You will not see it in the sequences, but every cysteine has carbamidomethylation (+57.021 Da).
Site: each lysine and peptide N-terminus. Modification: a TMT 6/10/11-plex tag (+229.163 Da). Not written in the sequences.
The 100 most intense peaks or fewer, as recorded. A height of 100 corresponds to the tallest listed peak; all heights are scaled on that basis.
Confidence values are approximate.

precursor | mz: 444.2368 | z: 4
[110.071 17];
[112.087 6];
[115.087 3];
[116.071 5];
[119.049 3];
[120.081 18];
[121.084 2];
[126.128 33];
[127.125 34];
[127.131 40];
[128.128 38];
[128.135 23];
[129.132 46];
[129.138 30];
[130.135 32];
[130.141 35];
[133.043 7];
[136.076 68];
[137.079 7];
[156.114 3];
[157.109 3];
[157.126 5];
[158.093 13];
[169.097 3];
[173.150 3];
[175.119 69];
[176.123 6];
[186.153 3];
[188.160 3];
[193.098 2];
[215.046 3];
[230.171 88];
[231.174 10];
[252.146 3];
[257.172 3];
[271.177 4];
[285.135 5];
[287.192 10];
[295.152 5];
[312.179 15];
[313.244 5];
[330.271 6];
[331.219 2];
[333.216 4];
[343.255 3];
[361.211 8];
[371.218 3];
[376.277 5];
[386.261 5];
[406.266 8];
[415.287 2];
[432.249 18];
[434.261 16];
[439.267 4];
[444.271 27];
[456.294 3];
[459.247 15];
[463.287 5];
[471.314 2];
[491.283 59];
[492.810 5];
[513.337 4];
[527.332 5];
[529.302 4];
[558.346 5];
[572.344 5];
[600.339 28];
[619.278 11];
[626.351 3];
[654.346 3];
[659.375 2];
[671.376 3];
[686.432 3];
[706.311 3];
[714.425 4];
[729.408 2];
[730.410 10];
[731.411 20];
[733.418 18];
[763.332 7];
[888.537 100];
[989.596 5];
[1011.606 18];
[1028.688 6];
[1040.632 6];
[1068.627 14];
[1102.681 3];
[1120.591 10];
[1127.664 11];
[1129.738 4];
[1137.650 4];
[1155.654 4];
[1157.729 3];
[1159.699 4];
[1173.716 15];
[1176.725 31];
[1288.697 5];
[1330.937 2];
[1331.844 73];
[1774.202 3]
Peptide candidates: {"GFGYKGSCFHR": 0.99}
Chemical formula: C75[13C]8H122N20[15N]2O19S; Intensity explained: 62%; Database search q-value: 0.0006; Organism: Homo sapiens
Fragment assignments:
- Imm-H, 110.071
- Imm-R-NH3, 112.087
- Imm-F, 120.081
- Imm-F iso1, 121.084
- tag reporter, 126.128
- tag reporter, 127.125
- tag reporter, 127.131
- tag reporter, 128.128
- tag reporter, 128.135
- tag reporter, 129.132
- tag reporter, 129.138
- tag reporter, 130.135
- tag reporter, 130.141
- Imm-C(cam), 133.043
- Imm-Y, 136.076
- Imm-Y iso1, 137.079
- y1-H2O, 157.109
- y1-NH3, 158.093
- y1, 175.119
- y1 iso1, 176.123
- intact tag, 230.171
- intact tag iso1, 231.174
- b1, 287.192
- y2-NH3, 295.152
- y2, 312.179
- a2, 406.266
- b2, 434.261
- y3, 459.247
- a3, 463.287
- b3, 491.283
- y4, 619.278
- a4, 626.351
- b4, 654.346
- y5, 706.311
- y6, 763.332
- b5, 1011.606
- a6, 1040.632
- b6, 1068.627
- y7, 1120.591
- a7, 1127.664
- b7-H2O, 1137.650
- b7, 1155.654

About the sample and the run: Derived from Homo sapiens. Sample details: strain: iPSC line with NKX2-1 GFP and SFTPC tdTomato reporters; material: iPSC-derived alveolar epithelial type 2 cells; genotype: doxycycline-inducible KRAS G12D in AAVS1; extract: whole proteome; tmt mix: doxycycline vs vehicle. Protease used: trypsin. Acquisition was done on Q Exactive HF-X. The software merged each recognised isotope cluster into one peak at charge 1.